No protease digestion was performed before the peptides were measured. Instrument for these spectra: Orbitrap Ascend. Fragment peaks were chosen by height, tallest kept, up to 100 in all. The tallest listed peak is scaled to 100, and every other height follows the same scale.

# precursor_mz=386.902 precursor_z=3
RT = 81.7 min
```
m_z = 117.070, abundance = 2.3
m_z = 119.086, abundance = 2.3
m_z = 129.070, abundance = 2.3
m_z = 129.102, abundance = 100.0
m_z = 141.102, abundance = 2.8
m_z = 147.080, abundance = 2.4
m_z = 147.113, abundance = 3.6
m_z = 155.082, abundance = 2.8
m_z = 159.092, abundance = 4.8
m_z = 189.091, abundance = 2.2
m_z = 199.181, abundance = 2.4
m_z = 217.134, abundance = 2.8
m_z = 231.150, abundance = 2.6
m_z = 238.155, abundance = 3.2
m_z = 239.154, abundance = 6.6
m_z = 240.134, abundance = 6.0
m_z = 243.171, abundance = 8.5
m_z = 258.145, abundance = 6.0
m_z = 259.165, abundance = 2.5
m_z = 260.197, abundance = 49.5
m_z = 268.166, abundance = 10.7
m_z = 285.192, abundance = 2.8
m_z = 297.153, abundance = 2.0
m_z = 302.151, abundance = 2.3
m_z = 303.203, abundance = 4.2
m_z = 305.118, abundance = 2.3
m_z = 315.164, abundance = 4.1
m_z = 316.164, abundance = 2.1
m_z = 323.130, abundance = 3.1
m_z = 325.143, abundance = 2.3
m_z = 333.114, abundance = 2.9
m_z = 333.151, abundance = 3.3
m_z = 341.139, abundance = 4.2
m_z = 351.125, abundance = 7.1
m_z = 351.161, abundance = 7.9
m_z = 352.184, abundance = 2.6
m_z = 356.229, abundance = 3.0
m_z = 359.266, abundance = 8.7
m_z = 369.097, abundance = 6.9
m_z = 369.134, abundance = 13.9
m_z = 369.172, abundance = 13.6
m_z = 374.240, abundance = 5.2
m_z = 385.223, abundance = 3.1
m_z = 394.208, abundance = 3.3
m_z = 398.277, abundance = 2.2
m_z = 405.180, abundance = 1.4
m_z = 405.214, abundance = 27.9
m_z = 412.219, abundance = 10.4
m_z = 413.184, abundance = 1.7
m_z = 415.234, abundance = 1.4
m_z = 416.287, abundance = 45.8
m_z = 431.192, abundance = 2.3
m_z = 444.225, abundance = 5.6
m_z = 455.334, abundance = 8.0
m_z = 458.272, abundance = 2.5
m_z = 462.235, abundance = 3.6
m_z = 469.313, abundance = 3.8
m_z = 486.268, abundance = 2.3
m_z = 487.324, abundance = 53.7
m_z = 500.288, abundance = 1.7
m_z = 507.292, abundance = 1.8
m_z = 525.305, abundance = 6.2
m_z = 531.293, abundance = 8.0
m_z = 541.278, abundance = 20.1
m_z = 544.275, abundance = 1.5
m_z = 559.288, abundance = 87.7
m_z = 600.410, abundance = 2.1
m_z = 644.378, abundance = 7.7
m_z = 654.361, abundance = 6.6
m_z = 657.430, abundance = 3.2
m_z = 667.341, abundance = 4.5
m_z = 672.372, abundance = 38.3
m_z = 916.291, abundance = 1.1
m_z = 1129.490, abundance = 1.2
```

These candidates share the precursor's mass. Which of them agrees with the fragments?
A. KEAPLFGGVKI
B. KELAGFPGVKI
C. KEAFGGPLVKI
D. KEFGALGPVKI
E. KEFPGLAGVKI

E = KEFPGLAGVKI. Matched fragment ions of the b and y series: 4 for A, 4 for B, 3 for C, 5 for D and 10 for E.

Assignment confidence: high, 99%
Fragment annotation:
* 155.082 = internal PG
* 240.134 = b2-H2O
* 243.171 = y2-NH3
* 258.145 = b2
* 260.197 = y2
* 268.166 = internal PGL
* 285.192 = internal GVK
* 302.151 = internal FPG
* 356.229 = internal AGVK
* 359.266 = y3
* 398.277 = y4-H2O
* 405.214 = b3
* 415.234 = internal FPGL
* 416.287 = y4
* 431.192 = internal EFPG
* 487.324 = y5
* 507.292 = y10-NH3++
* 531.293 = a5
* 541.278 = b5-H2O
* 559.288 = b5
* 600.410 = y6
* 644.378 = a6
* 654.361 = b6-H2O
* 657.430 = y7
* 672.372 = b6